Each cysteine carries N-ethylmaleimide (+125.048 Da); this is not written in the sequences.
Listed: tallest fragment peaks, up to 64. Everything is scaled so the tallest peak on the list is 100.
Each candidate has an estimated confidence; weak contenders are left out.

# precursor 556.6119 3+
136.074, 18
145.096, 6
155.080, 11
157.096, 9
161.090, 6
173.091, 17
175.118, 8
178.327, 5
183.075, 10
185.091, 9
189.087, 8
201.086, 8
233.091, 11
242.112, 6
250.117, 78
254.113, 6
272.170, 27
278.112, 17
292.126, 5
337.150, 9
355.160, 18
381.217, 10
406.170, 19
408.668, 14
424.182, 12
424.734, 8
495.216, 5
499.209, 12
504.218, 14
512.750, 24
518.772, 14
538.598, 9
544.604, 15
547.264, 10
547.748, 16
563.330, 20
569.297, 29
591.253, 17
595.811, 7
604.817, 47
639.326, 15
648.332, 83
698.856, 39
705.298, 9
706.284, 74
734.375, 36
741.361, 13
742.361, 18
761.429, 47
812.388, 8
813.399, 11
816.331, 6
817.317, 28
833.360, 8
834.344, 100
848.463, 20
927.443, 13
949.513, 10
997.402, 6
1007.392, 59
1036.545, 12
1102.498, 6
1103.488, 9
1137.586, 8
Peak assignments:
m/z 563.330: y(4)
m/z 761.429: y(6) +PT
m/z 381.217: y(6)++
m/z 848.463: y(7) +S
m/z 424.734: y(7)++
m/z 949.513: y(8) +T
m/z 1036.545: y(9) +S
m/z 518.772: y(9)++
m/z 1137.586: y(10) +T
m/z 569.297: y(10)++
m/z 604.817: y(11)++ +A
m/z 648.332: y(12)++ +S
m/z 698.856: y(13)++ +T
m/z 734.375: y(14)++ +A
m/z 201.086: b(2) +EA
m/z 595.811: y(11)-H2O++
m/z 639.326: y(12)-H2O++
m/z 183.075: b(2)-H2O
m/z 254.113: b(3)-H2O
m/z 355.160: b(4)-H2O
m/z 173.091: a(2)
m/z 136.074: Imm-Y
Ranking:
#1 EAATSATSTSPTPYRK (secure)
Mods: none
Molecular formula: C70H114N20O27
Backbone bonds with an ion: 10 of 15
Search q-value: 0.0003
Protein: Uncharacterized protein (AAT19DRAFT_10453, A0A2S9ZYV9)
Residues: 162-177
Protein's organism: Rhodotorula toruloides
Observed mass: 1666.814 Da

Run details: Species listed for the study: Yarrowia lipolytica and Rhodotorula toruloides. The sample: strain: IFO0880; material: cells; method: label-free data-dependent acquisition, Orbitrap Fusion Lumos. Digestion protease: trypsin. How were the ions fragmented? By HCD.